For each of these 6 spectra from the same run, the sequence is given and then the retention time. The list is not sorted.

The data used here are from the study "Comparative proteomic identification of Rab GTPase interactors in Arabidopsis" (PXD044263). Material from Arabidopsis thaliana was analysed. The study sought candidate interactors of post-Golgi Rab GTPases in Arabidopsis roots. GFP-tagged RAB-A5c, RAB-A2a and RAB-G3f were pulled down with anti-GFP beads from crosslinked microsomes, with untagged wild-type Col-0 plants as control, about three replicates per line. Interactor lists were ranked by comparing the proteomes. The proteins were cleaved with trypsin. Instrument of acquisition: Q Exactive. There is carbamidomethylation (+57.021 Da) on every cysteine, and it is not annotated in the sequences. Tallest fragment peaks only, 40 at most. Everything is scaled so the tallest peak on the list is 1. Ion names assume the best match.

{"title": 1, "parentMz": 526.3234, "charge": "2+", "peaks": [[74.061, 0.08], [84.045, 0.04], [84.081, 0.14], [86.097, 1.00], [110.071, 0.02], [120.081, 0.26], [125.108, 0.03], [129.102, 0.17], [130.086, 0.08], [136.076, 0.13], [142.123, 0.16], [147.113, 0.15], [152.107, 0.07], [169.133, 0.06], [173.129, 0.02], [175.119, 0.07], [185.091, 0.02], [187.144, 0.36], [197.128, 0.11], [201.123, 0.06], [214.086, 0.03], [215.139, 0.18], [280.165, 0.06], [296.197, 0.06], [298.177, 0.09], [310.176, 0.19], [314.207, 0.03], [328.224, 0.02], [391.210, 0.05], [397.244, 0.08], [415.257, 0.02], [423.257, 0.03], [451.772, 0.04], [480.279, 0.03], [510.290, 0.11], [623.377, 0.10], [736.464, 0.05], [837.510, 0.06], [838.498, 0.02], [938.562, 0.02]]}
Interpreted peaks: y1 +K (147.113); y2 +Y (310.176); y3 +I (423.257); y4 +S (510.290); y5 +I (623.377); y6 +L (736.464); y7 +T (837.510); y8 +T (938.562); b2 +LT (215.139); y1-H2O (129.102); y1-NH3 (130.086); b2-H2O (197.128); b3-H2O (298.177); a2 (187.144); IS-CO internal (173.129); IS internal (201.123); LIS-H2O internal (296.197); LIS internal (314.207); TLI internal (328.224); TLIS internal (415.257); imm(T) (74.061); imm(K-NH3) (84.081); imm(L/I) (86.097); imm(Y) (136.076)
Matches:
#1 LTTLISIYK, near certain, 99%
RT (min): 61.9

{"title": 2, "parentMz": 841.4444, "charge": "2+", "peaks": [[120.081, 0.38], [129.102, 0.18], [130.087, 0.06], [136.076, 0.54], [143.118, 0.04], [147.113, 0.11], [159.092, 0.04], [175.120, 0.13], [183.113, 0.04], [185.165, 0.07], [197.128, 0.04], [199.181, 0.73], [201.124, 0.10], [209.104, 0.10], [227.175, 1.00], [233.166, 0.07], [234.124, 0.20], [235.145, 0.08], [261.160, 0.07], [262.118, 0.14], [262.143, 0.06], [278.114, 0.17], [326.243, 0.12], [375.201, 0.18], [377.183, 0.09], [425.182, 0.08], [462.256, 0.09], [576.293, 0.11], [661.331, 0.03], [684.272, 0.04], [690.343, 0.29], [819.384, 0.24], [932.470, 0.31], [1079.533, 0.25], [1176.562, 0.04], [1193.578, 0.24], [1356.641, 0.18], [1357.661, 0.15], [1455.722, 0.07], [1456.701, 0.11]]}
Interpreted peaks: y1 +K (147.113); y2 +D (262.143); y4 +SL (462.256); y5 +N (576.293); y6 +N (690.343); y7 +E (819.384); y8 +L (932.470); y9 +F (1079.533); y10 +N (1193.578); y11 +Y (1356.641); y12 +V (1455.722); b2 +IL (227.175); b3 +V (326.243); y1-H2O (129.102); y1-NH3 (130.087); y10-NH3 (1176.562); a2 (199.181); SL-H2O internal (183.113); SL internal (201.124); FL-CO internal (233.166); NF-CO internal (234.124); FL internal (261.160); NF internal (262.118); YN internal (278.114); NFL internal (375.201); VYN internal (377.183); YNF internal (425.182); imm(F) (120.081); imm(Y) (136.076)
Matches:
#1 ILVYNFLENNSLDK, near certain, 99%
RT (min): 77.5

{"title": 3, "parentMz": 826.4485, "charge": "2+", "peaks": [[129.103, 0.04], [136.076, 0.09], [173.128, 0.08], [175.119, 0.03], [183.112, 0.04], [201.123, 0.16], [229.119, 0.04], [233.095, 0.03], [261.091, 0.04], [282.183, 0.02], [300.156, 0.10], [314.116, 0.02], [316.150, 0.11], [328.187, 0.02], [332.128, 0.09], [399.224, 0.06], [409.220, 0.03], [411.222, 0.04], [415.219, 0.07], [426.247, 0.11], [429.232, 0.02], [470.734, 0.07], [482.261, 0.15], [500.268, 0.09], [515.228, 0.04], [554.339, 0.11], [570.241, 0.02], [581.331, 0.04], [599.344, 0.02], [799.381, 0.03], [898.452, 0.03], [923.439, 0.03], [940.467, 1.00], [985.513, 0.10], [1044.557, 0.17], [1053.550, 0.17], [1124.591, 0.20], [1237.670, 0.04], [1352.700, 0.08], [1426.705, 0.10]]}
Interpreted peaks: y1 +R (175.119); y4 +PGP (426.247); y5 +K (554.339); y8 +PCE (940.467); y8++ (470.734); y9 +I (1053.550); y10 +A (1124.591); y11 +L (1237.670); y12 +D (1352.700); b2 +VT (201.123); b4 +VD (415.219); b6 +LA (599.344); y4-NH3 (409.220); y8-NH3 (923.439); b2-H2O (183.112); b3-H2O (282.183); b6-H2O (581.331); a2 (173.128); DL internal (229.119); DLA internal (300.156); TVD internal (316.150); VDL internal (328.187); VDLA internal (399.224); TVDL internal (429.232); PCEK internal (515.228)
Matches:
#1 VTVDLAIPCEKPGPR, near certain, 99%
RT (min): 53.9

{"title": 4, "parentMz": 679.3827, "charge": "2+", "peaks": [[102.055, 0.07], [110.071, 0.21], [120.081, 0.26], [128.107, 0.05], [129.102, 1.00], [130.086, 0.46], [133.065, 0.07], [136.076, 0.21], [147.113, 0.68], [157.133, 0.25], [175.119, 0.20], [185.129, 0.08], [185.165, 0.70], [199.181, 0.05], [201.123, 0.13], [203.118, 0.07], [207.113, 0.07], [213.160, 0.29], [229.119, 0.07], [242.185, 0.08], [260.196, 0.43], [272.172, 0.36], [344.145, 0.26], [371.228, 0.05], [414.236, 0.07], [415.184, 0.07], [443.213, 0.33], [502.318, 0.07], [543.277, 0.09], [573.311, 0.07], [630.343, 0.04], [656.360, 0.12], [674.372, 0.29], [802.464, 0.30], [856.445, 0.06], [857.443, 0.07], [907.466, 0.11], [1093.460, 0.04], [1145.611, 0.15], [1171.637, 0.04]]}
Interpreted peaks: y1 +K (147.113); y2 +L (260.196); y4 +IE (502.318); y6 +GD (674.372); y7 +K (802.464); y10 +DDI (1145.611); y10++ (573.311); b2 +VL (213.160); b4 +DD (443.213); b8 (856.445); y1-H2O (129.102); y1-NH3 (130.086); y2-H2O (242.185); y3-H2O (371.228); y6-H2O (656.360); a2 (185.165); LD-CO internal (201.123); LD internal (229.119); LDD internal (344.145); DIKG internal (414.236); GDIE internal (415.184); imm(E) (102.055); b8 iso1 (857.443)
Matches:
#1 VLDDIKGDIELK, near certain, 99%
RT (min): 54.1

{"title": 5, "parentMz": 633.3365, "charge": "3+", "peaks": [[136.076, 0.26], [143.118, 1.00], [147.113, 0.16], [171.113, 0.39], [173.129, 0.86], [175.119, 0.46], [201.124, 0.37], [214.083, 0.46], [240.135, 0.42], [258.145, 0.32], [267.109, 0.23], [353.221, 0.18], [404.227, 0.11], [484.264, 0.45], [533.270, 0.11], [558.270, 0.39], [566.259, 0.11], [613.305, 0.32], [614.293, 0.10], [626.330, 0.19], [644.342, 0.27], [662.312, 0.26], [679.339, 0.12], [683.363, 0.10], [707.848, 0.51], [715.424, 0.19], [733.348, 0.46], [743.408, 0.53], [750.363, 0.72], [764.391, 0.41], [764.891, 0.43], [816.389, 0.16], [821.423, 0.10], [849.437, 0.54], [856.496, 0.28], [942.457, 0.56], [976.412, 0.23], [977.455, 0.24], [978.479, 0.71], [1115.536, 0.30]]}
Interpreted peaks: y1 +R (175.119); y4 +HAT (484.264); y5 +E (613.305); y6 +H (750.363); y7 +V (849.437); y8 +E (978.479); y9 +H (1115.536); y9++ (558.270); y11++ +LE (679.339); y12++ +G (707.848); y13++ +L (764.391); b2 +GI (171.113); b3 +S (258.145); y6-NH3 (733.348); b3-H2O (240.135); b4-H2O (353.221); a2 (143.118); IS-CO internal (173.129); IS internal (201.124); EH internal (267.109); y13++ iso1 (764.891)
Matches:
#1 GISILGLEHEVHEHATR, near certain, 99%
RT (min): 56.9

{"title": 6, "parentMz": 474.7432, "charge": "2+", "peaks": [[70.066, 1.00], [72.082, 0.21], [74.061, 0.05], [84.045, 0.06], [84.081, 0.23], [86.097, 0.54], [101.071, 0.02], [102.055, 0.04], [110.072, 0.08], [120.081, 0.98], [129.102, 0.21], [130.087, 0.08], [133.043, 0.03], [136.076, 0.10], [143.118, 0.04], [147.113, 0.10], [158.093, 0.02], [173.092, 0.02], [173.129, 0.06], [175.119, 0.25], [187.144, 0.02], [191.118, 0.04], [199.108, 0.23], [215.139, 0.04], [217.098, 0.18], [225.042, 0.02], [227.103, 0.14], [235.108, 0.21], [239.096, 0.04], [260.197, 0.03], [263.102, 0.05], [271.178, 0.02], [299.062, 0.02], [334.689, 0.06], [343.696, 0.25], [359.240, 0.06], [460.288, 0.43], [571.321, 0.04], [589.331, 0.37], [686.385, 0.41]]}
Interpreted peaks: y1 +R (175.119); y3 +AL (359.240); y4 +T (460.288); y5 +E (589.331); y6 +P (686.385); y6++ (343.696); b2 +FD (263.102); y1-NH3 (158.093); y2-NH3 (271.178); y5-H2O (571.321); y6-H2O++ (334.689); a2 (235.108); TA internal (173.092); PE-CO internal (199.108); PE internal (227.103); imm(P) (70.066); imm(T) (74.061); imm(E-H2O) (84.045); imm(L/I) (86.097); imm(E) (102.055); imm(F) (120.081)
Matches:
#1 FDPETALR, near certain, 99%
RT (min): 48.4